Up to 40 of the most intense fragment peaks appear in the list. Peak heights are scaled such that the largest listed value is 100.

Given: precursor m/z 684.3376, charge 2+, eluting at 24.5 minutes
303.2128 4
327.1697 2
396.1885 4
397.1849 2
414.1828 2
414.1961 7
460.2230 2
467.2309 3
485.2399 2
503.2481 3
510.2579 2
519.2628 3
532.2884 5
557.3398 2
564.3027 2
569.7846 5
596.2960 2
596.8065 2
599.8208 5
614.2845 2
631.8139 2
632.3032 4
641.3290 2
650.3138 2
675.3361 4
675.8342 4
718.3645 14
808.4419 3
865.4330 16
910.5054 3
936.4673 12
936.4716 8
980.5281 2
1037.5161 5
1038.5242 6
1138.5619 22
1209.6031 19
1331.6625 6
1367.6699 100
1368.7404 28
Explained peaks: 303.2128 (y2 +KR) | 532.2884 (y4 +ND) | 718.3645 (y5 +W) | 865.4330 (y6 +F) | 936.4673 (y7 +A) | 1037.5161 (y8 +T) | 519.2628 (y8^2) | 1138.5619 (y9 +T) | 569.7846 (y9^2) | 1209.6031 (y10 +A) | 503.2481 (b6) | 650.3138 (b7 +F) | 460.2230 (y7-17^2) | 510.2579 (y8-18^2) | 596.2960 (y10-18^2) | 631.8139 (y11-18^2) | 414.1961 (b5-18) | 485.2399 (b6-18) | 632.3032 (b7-18) | 675.3361 (prec-18^2) | 675.8342 (prec-17^2) | 1367.6699 (prec)
Putative peptide: SAATTAFWNDKR (near certain, 99%)
Mods: none; Monoisotopic mass: 1366.6630 Da; Bond coverage: 8 of 11; From protein: Elongation factor G (fusA, B8H414); Position in protein: 65-76; Neutral mass: 1366.661 Da; Cleavage: one end was not made by the enzyme; Stretches of unproven order: S1-A2, N9-D10, K11-R12

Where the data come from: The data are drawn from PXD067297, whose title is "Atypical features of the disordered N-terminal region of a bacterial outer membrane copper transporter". The specimen is from Caulobacter vibrioides NA1000. The sample: strain: NA1000; medium: PYE. The digestion used trypsin. The instrument used was timsTOF Pro.